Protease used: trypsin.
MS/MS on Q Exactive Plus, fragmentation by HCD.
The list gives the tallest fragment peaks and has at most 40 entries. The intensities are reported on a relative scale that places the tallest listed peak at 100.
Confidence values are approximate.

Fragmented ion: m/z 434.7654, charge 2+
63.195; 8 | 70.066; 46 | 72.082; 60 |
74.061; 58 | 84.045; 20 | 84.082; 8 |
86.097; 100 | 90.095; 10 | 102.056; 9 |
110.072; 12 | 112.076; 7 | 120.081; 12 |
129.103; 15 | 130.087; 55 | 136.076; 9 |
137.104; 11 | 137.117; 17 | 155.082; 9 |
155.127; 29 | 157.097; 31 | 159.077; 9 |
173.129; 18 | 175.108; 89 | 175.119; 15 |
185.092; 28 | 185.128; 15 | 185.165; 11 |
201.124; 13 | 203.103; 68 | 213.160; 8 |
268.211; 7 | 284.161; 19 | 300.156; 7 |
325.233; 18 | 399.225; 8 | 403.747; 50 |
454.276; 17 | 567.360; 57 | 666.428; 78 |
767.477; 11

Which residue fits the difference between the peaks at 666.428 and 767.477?
The spacing of 101.049 matches threonine (T), whose residue mass is 101.048.

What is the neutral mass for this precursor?
867.516 Da, calculated as (m/z − 1.00728) × 2.

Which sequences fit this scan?
TTVLEGIK[Label:13C(6)15N(2)]
Certainty: confident
Close rivals: none in contention

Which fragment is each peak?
{"155.127": "y1", "268.211": "y2", "325.233": "y3", "454.276": "y4", "567.360": "y5", "666.428": "y6", "767.477": "y7", "203.103": "b2", "137.117": "y1-H2O", "185.092": "b2-H2O", "284.161": "b3-H2O", "74.061": "a1", "175.108": "a2", "173.129": "int(TV-CO)", "185.165": "int(VL-CO)", "201.124": "int(TV)", "213.160": "int(VL)", "300.156": "int(LEG)", "399.225": "int(VLEG)", "72.082": "imm(V)", "84.045": "imm(E-H2O)", "86.097": "imm(L/I)", "102.056": "imm(E)"}

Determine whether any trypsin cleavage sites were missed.
No site was missed.

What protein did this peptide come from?
ATPase family AAA domain-containing protein 3A homolog (bor, Q9VEX6), residues 226 to 233.

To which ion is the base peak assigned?
The peak at m/z 86.097 is imm(L/I): the immonium ion of leucine or isoleucine.